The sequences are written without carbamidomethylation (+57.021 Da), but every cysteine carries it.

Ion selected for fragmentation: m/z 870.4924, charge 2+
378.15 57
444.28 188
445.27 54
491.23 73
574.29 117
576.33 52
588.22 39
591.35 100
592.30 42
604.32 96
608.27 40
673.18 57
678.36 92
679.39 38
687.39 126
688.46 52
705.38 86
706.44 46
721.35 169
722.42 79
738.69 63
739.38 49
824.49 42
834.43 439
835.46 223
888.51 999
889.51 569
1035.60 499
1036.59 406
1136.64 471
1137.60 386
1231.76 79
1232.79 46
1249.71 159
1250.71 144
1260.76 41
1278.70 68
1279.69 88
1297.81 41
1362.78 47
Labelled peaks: y4 = 444.28 | y5 = 591.35 | y6 = 678.36 | y8 = 888.51 | y9 = 1035.60 | y10 = 1136.64 | y11 = 1249.71 | y12 = 1362.78 | b3 = 378.15 | b4 = 491.23 | b5 = 604.32 | b6 = 705.38 | y5-17 = 574.29 | y11-18 = 1231.76 | b6-18 = 687.39 | b7-18 = 834.43 | b11-18 = 1278.70 | b11-17 = 1279.69 | a5 = 576.33 | a7 = 824.49 | y4 M+1 = 445.27 | y5 M+1 = 592.30 | y6 M+1 = 679.39 | b6-18 M+1 = 688.46 | b6 M+1 = 706.44 | b7-18 M+1 = 835.46 | y8 M+1 = 889.51 | y9 M+1 = 1036.59 | y10 M+1 = 1137.60 | y11-18 M+1 = 1232.79 | y11 M+1 = 1250.71
Plausible peptides:
* VFMLLTFPLSFPISK (firm)
Modified residues: none | Molecular formula: C87H134N16O19S | Explained intensity: 91% | Protein: Metal transporter CNNM4 (Cnnm4, Q69ZF7) | Location: 305-319 | Species: Mus musculus | Neutral mass: 1738.970 Da

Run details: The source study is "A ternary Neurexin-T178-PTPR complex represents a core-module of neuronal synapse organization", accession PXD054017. Species listed for the study: Mus musculus and Rattus norvegicus. Recorded for this sample: material: brain membrane fraction; genotype: NRX3 knockout; treatment: affinity purification with anti-NRX3; method: Orbitrap Elite, CID top10. Enzyme used for proteolysis: trypsin. Fragmentation by CID. MS2 resolution: low (0.5 m/z tolerance).